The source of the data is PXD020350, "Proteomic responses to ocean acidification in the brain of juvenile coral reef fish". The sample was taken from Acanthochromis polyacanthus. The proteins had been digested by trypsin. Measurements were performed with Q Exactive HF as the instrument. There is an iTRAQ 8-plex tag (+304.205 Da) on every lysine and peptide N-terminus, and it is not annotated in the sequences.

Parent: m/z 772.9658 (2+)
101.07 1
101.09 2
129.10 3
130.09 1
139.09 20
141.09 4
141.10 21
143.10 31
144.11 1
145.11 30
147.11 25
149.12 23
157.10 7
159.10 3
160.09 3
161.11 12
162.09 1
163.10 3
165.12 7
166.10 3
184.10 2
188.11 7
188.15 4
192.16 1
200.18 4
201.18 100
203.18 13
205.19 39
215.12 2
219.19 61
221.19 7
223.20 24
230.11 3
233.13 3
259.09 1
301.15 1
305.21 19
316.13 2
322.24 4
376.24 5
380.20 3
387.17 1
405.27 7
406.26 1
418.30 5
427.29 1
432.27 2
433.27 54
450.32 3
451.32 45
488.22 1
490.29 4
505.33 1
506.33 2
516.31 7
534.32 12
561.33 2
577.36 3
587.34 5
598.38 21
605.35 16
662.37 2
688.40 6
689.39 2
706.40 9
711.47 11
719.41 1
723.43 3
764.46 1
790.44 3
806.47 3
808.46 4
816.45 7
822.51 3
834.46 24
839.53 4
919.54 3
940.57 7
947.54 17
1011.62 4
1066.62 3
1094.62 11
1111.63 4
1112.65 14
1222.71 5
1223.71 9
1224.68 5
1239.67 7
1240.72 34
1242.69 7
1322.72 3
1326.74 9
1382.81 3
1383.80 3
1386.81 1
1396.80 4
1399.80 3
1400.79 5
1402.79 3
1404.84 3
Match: QTATQLFK (0.99)
Mods: only the fixed ones
Monoisotopic mass: 1543.9184 Da
Mass error: -0.8 ppm
Explained intensity: 32%
Bond coverage: 7 of 7
Residues the ladder does not order: none
Fragment matches:
- Imm-Q, 101.07
- whole tag, 305.21
- a(1), 405.27
- b(1), 433.27
- y(1), 451.32
- a(2), 506.33
- b(2)-H2O, 516.31
- b(2), 534.32
- a(3), 577.36
- b(3)-H2O, 587.34
- y(2), 598.38
- b(3), 605.35
- b(4)-H2O, 688.40
- b(4), 706.40
- y(3), 711.47
- prec-NH3^2, 764.46
- b(5)-H2O, 816.45
- b(5), 834.46
- y(4), 839.53
- a(6), 919.54
- y(5), 940.57
- b(6), 947.54
- y(6), 1011.62
- b(7), 1094.62
- y(7), 1112.65